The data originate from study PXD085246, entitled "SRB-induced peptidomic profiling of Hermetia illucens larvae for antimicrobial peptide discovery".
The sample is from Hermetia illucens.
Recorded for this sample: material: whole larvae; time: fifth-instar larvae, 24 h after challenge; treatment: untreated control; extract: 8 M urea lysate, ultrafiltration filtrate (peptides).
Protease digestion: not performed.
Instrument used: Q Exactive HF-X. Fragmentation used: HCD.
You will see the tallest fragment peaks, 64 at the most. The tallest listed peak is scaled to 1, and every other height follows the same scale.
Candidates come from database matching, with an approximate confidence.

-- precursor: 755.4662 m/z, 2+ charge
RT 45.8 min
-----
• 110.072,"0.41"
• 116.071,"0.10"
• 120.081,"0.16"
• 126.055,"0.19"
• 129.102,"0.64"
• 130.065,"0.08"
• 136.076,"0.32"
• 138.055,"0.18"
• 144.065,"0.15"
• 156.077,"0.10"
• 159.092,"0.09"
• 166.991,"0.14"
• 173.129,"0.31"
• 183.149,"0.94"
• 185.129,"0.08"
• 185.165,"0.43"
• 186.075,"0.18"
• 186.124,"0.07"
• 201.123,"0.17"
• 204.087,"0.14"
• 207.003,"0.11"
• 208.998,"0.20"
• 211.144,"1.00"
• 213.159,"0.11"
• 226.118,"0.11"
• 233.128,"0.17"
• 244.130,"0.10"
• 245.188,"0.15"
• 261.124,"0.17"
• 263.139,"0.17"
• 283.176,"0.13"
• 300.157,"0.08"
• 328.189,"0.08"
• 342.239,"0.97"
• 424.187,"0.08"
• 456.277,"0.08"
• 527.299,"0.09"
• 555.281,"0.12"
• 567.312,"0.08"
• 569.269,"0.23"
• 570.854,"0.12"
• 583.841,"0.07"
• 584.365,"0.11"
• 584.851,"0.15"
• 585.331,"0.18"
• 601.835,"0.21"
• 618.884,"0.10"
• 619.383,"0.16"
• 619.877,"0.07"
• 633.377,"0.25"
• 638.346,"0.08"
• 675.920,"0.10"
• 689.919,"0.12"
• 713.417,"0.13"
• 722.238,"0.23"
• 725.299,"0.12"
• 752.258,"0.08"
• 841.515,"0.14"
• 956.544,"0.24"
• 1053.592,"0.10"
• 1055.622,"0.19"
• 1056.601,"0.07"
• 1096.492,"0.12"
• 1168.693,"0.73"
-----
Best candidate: VIDKEKKDVIPIL
Reliability: firm, 99%
Modifications: none
Molecular formula: C70H124N16O20
Theoretical neutral mass: 1508.9178 Da
Bond coverage: 11 of 12
Assignments: 185.165 a2, 213.159 b2, 245.188 y2, 328.189 b3, 342.239 y3, 456.277 b4, 567.312 b5-H2O, 584.851 b10²⁺, 585.331 b5, 633.377 b11²⁺, 689.919 b12²⁺, 713.417 b6, 841.515 b7, 956.544 b8, 1055.622 b9, 1168.693 b10